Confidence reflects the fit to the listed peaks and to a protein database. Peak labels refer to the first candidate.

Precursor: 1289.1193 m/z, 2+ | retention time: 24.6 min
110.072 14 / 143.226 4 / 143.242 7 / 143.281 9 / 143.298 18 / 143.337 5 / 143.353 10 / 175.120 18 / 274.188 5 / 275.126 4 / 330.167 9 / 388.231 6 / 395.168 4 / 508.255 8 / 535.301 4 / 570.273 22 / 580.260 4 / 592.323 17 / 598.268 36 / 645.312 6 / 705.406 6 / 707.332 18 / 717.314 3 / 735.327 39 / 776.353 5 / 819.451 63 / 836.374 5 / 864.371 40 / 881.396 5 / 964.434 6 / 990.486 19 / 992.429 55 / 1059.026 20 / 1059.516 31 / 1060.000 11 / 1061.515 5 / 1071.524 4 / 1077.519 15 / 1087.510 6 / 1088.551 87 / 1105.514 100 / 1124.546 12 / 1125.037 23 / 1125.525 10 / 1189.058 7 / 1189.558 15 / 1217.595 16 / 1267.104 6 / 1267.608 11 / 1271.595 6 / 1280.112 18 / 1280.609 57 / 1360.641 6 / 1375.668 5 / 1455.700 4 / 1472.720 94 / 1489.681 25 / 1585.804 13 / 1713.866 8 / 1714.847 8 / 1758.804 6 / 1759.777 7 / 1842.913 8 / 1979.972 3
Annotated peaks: b9 1105.514, y14 1472.720, y10 1088.551, y7 819.451, p-NH3^2 1280.609, b8 992.429, b7 864.371, b6 735.327, b5 598.268, b13 1489.681, a5 570.273, y19^2 1059.026, y18^2 990.486, a6 707.332, p-H2O^2 1280.112, y1 175.120, y5 592.323, y11 1217.595, a9 1077.519, y21^2 M+1 1189.558, imm H 110.072, y15 1585.804, y20^2 1124.546, b3 330.167, y17 1842.913, y16 1713.866, int(HEQL) 508.255, y21^2 1189.058, b12 1360.641, y6 705.406, y3 388.231, a8 964.434, b11-H2O 1271.595, b9-H2O 1087.510, y13 1375.668, a7 836.374, y2 274.188, y10-NH3 1071.524, int(HH) 275.126, b5-H2O 580.260, y14-NH3 1455.700, int(HEQ) 395.168, y4 535.301, y18 1979.972, b6-H2O 717.314
First choice: TVEMHHEQLPSAEPGDNIGFNVR (99%)
Mods: none; Formula: C110H169N33O37S; Precursor error: +6.3 ppm; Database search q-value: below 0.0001; Protein: Elongation factor 1-alpha (tuf, Q6LXI1); Residues: 274-296

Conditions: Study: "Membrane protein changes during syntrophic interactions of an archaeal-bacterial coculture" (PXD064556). The study covers Nitratidesulfovibrio vulgaris str. Hildenborough and Methanococcus maripaludis S2. The sample: material: whole cells; medium: CCMA medium, anaerobic, 37 °C; time: stationary phase. The peptides result from digestion with trypsin. Acquisition: HCD on Orbitrap Exploris 480.